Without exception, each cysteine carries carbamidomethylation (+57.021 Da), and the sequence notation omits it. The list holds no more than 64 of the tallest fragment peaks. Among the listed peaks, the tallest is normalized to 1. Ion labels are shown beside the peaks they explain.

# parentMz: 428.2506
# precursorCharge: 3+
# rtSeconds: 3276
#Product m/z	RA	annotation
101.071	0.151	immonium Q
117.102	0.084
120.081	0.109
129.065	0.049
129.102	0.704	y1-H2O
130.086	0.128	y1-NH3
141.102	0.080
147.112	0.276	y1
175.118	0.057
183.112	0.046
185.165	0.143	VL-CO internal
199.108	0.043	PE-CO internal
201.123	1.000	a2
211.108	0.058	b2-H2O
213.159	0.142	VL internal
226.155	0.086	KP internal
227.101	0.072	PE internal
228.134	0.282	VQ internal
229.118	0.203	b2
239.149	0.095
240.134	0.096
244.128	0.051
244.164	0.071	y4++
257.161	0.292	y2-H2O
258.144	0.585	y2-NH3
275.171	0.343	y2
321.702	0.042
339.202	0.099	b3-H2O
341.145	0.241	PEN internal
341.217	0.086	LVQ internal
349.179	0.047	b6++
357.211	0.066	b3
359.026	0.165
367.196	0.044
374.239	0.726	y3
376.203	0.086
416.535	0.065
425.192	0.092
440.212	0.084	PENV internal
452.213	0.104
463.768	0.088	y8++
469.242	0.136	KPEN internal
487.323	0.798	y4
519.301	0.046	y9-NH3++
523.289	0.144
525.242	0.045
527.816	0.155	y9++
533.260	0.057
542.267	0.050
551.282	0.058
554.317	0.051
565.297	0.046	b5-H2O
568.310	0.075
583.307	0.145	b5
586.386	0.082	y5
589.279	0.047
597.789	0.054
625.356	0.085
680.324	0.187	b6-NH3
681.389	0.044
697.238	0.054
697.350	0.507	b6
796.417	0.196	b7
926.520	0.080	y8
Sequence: DLKPENVLVQK 99%
Mods: none
Elemental formula: C57H99N15O18
Theoretical neutral mass: 1281.7293 Da
Error: +0.6 ppm
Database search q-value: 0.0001
Protein's organism: Marchantia polymorpha
Residues the ladder does not order: D1-L2, P4-E5

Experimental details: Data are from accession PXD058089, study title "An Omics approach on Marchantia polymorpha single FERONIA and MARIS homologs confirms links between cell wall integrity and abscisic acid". The sample was obtained from Marchantia polymorpha. Digested with trypsin. Mass spectrometer: Q Exactive Plus. Fragmentation method: HCD.